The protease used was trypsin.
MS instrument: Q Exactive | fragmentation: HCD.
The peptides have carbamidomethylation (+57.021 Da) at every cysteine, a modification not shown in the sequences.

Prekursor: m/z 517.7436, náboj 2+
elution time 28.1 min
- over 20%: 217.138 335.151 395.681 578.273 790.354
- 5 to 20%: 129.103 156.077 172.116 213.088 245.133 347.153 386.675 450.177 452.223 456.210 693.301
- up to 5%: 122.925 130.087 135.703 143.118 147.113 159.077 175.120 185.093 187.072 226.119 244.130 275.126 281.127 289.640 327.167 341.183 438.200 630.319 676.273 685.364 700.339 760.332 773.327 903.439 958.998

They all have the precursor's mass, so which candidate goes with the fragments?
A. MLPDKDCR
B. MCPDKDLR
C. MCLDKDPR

Result: A, MLPDKDCR. b and y ion matches: 13 for A, 3 for B and 4 for C.

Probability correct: 99%
Fragment matches:
y1	175.12
int(PD-CO)	185.09
int(PD)	213.09
a2	217.14
int(DK)	244.13
b2	245.13
y4-NH3(2+)	281.13
y4(2+)	289.64
y2	335.15
int(PDK)	341.18
y5(2+)	347.15
y6-H2O(2+)	386.68
y6(2+)	395.68
y3	450.18
y7(2+)	452.22
int(PDKD)	456.21
y4	578.27
y5-NH3	676.27
y5	693.30
b6	700.34
y6-NH3	773.33
y6	790.35
y7	903.44